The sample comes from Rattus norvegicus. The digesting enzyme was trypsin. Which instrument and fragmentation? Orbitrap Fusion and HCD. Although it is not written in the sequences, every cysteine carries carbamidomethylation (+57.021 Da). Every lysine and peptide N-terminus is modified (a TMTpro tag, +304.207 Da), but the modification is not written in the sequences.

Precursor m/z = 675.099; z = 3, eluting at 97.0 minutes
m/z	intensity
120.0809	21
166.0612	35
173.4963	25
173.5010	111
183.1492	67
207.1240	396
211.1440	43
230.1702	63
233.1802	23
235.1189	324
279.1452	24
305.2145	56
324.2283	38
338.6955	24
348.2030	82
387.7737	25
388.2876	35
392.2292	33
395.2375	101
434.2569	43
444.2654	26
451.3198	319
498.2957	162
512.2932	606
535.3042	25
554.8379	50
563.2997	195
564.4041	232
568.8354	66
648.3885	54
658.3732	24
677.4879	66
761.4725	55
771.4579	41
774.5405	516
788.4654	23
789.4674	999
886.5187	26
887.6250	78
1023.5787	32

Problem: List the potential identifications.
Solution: EELLPHLLPLLK [very strong]

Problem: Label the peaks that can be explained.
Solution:
b4 789.4674
b6^2 512.2932
y4 774.5405
int. PH-28 207.1240
int. PH 235.1189
y1 451.3198
y2 564.4041
b2 563.2997
int. LPH 348.2030
y5 887.6250
int. LP-28 183.1492
b7^2 568.8354
y3 677.4879
cleaved tag 305.2145
a4 761.4725
a3 648.3885
b1 434.2569
int. LP 211.1440
b4-18 771.4579
int. LLP 324.2283
b6 1023.5787
b5 886.5187
y4^2 387.7737
a2 535.3042
b3-18 658.3732

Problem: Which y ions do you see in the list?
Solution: y1, y2, y3, y4 and y5.

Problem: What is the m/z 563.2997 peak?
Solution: m/z: 563.2997 | Ion: b2 | Description: the first 2 residues (EE), charge 1+